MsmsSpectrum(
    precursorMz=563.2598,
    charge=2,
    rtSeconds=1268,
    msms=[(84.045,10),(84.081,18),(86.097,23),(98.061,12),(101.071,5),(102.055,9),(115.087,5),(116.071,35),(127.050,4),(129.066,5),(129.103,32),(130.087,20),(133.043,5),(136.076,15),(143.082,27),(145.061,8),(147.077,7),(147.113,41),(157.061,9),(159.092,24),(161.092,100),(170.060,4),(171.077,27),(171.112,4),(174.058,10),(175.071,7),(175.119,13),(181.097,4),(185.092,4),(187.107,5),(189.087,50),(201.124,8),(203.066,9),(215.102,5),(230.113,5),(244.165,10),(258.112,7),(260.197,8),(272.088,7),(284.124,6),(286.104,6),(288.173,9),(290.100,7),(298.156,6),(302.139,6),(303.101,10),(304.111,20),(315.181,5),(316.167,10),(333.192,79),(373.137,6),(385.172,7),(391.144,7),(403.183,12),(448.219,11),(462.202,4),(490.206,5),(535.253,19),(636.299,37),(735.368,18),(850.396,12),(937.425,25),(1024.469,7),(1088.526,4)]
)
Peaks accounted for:
  147.113 y1 +K
  333.192 y2 +W
  448.219 y3 +D
  535.253 y4 +S
  636.299 y5 +T
  735.368 y6 +V
  850.396 y7 +D
  937.425 y8 +S
  189.087 b2 +TS
  391.144 b4 +SD
  129.103 y1-H2O
  130.087 y1-NH3
  315.181 y2-H2O
  316.167 y2-NH3
  171.077 b2-H2O
  373.137 b4-H2O
  161.092 a2
  147.077 int. SS-CO
  157.061 int. SS-H2O
  175.071 int. SS
  187.107 int. DV-CO
  201.124 int. VT
  203.066 int. SD
  215.102 int. DV
  272.088 int. SSD-H2O
  290.100 int. SSD
  403.183 int. SDVT
  84.081 Imm-K-NH3
  159.092 Imm-W
Match: TSSDVTSDWK (confidence 99%)
Modifications: none | Precursor mass error: +5.7 ppm | Intensity explained: 66% | Cleavages seen: 8 of 9

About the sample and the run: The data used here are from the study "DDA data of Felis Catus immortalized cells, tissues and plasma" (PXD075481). The specimen is from Felis catus. Conditions of this sample: material: brain tissue; health: healthy. The proteins underwent trypsin digestion. Measured on Q Exactive HF (HCD).